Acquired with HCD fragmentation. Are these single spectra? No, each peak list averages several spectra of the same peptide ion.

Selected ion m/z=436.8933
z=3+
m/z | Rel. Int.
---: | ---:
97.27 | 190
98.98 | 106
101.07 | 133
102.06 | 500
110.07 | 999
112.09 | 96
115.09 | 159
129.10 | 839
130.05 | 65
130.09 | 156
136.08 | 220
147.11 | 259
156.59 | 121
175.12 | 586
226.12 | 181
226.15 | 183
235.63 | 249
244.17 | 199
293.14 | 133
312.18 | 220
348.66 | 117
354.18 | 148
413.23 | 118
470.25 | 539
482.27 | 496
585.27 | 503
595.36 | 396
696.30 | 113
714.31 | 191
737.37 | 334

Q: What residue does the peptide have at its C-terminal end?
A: That is arginine (R).

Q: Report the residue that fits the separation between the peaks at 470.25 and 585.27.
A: Gap 115.02: aspartate (D), residue mass 115.03.

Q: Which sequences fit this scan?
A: KPQGALEDGTHR - 0.99

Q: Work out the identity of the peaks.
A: 175.12 = y1, 312.18 = y2, 156.59 = y2 2+, 413.23 = y3, 470.25 = y4, 235.63 = y4 2+, 585.27 = y5, 293.14 = y5 2+, 714.31 = y6, 226.15 = b2, 482.27 = b5, 595.36 = b6, 696.30 = y6-H2O, 348.66 = y6-H2O 2+, 226.12 = int. PQ, 354.18 = int. PQGA, 101.07 = Q immonium, 102.06 = E immonium, 110.07 = H immonium, 112.09 = R-NH3 immonium

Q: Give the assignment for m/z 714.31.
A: Identity of m/z 714.31: y6 - the last 6 residues (EDGTHR), charge 1+.